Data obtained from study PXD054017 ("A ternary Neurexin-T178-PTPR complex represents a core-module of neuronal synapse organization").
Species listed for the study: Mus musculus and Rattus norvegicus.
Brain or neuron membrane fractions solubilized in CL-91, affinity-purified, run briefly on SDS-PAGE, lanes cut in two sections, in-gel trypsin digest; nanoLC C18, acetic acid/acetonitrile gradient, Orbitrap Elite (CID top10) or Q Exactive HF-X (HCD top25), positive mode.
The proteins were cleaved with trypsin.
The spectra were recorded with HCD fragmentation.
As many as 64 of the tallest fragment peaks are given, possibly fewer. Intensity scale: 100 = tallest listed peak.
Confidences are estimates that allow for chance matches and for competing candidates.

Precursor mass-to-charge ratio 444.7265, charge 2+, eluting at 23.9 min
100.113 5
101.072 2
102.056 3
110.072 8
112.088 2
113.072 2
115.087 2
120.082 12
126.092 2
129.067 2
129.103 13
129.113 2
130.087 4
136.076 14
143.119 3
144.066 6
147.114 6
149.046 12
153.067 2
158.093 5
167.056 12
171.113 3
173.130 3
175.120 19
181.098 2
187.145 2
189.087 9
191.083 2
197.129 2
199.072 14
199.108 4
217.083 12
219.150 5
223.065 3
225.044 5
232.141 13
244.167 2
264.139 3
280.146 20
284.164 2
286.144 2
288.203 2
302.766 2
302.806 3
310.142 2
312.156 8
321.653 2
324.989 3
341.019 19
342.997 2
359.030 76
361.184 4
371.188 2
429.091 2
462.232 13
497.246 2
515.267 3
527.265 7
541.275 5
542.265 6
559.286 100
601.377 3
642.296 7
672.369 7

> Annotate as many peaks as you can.
imm(E)	102.056
imm(R-NH3)	112.088
imm(R)	129.113
y1-NH3	158.093
int PT-CO	171.113
y1	175.120
int PT-H2O	181.098
a2	189.087
b2-H2O	199.072
int PT	199.108
b2	217.083
y2	232.141
y5^2+	280.146
b3-H2O	312.156
y3	361.184
y4	462.232
y5-H2O	541.275
y5	559.286
y6	672.369

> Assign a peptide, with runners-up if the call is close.
- DTIPTEGR (confidence 99%)

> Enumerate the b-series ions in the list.
b2.

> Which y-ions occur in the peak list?
y1, y2, y3, y4, y5 and y6.